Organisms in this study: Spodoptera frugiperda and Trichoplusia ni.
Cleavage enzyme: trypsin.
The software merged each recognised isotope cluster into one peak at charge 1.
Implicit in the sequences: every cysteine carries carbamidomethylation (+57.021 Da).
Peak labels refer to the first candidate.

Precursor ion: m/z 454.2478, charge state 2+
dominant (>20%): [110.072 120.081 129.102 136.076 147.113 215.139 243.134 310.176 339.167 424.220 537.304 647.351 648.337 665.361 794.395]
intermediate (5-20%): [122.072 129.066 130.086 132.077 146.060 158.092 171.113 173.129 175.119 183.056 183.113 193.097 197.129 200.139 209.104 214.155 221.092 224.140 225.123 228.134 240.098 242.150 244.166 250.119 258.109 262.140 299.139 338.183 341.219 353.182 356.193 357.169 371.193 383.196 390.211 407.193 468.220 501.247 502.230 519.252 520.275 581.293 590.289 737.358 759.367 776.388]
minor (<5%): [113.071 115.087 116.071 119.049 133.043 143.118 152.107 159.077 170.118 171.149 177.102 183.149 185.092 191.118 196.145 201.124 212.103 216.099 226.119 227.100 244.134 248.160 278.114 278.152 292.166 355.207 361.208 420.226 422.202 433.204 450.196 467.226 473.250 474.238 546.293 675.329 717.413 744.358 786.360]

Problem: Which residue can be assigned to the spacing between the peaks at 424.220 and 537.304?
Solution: The spacing comes out at 113.084. That corresponds to leucine or isoleucine (L/I), residue mass 113.084.

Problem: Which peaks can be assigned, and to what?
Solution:
- y1+, 147.11
- y2+, 310.18
- y3+, 424.22
- y4+, 537.30
- y5+, 665.36
- b2+, 243.13
- b3+, 371.19
- y1-H2O+, 129.10
- y1-NH3+, 130.09
- y2-H2O+, 292.17
- y3-NH3+, 407.19
- y4-NH3+, 520.28
- y5-NH3+, 648.34
- y6-H2O+, 776.39
- b2-H2O+, 225.12
- b3-H2O+, 353.18
- b5-NH3+, 581.29
- b6-NH3+, 744.36
- a2+, 215.14
- int(LN-CO), 200.14
- int(QL-CO), 214.16
- int(LN), 228.13
- int(EQ-H2O), 240.10
- int(QL), 242.15
- int(NY-CO), 250.12
- int(EQ), 258.11
- int(NY), 278.11
- int(QLN), 356.19
- int(QLNY), 519.25
- Imm-Y, 136.08

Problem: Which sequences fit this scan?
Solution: LEQLNYK (confidence 99%)

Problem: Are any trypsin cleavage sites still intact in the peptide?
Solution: No, none.